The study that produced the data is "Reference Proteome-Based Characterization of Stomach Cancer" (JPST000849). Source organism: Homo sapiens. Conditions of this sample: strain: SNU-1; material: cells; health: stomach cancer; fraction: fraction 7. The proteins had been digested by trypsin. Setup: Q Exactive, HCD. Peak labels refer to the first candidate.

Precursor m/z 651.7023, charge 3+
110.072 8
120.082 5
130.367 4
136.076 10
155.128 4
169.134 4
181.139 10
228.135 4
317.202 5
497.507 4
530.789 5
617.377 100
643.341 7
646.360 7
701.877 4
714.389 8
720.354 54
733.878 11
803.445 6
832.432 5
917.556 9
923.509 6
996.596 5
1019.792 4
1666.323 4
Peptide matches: no confident match
Precursor neutral mass: 1952.085 Da